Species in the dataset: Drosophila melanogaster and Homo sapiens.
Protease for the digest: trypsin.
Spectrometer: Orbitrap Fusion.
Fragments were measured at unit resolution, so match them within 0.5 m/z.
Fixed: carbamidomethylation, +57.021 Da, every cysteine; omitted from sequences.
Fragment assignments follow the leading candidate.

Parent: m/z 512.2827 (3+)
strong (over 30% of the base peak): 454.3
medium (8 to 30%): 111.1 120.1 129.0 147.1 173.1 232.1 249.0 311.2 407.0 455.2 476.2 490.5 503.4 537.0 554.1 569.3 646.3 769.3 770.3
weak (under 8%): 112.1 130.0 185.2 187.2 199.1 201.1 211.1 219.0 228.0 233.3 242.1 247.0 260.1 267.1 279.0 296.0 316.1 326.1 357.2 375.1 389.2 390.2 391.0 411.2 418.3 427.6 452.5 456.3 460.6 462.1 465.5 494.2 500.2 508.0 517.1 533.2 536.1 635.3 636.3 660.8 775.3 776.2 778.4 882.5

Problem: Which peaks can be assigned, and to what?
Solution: y1 = 147.1 | y3 = 357.2 | y4 = 454.3 | y5 = 569.3 | y7 = 769.3 | y8 = 882.5 | b3 = 407.0 | b4 = 554.1 | y1-H2O = 129.0 | b5-H2O = 635.3 | a2 = 232.1 | Imm-F = 120.1 | y4 M+1 = 455.2 | y7 M+1 = 770.3

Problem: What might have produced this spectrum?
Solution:
#1 QMFFVLSLDPPIK (confidence 99%)

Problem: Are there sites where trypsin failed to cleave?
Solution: No missed sites.

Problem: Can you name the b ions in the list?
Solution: b3 and b4.

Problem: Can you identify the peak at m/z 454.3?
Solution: At m/z 454.3: y4, corresponding to the last 4 residues (PPIK), charge 1+.

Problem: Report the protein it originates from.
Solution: FACT complex subunit Ssrp1 (Ssrp, Q05344, Drosophila melanogaster), residues 252 to 264 (not unique: other genes encoding it, 1).